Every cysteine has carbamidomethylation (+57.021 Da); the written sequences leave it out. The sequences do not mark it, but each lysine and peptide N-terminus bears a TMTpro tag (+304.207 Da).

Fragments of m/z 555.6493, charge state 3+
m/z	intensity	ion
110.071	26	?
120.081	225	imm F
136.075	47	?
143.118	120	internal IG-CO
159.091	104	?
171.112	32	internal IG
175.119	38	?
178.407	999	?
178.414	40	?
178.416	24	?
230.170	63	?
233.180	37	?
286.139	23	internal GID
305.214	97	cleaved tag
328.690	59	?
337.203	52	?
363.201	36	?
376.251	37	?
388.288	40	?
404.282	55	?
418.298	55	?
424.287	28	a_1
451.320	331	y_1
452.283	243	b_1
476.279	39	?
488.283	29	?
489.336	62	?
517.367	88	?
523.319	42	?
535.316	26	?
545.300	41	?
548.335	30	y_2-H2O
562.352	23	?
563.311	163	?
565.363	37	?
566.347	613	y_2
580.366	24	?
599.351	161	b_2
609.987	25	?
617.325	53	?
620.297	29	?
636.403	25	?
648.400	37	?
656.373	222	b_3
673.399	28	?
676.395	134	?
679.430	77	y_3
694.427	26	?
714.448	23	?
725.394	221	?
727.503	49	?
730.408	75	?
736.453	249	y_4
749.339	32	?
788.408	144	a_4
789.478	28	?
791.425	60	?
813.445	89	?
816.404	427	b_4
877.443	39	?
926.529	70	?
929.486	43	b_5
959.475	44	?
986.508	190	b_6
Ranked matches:
- FFGCIGIDK - 99%
Formula: C65[13C]14H123N13[15N]4O19S
Calculated mass: 1663.9253 Da
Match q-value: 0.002
Taxon: Homo sapiens
Observed mass: 1663.926 Da
Order not shown by the fragments: none

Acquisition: Origin (species): Homo sapiens. The sample: strain: HCT116; material: cell lysate; extract: soluble fraction after 48-58 °C heat gradient; multiplexed treatments: water control, O-acetyl-ADP-ribose, ADP-ribose, nicotinamide, NAD, AMP (1 mM each). The sample was digested using trypsin. The spectra come from Orbitrap Fusion Lumos, and fragmentation was by HCD.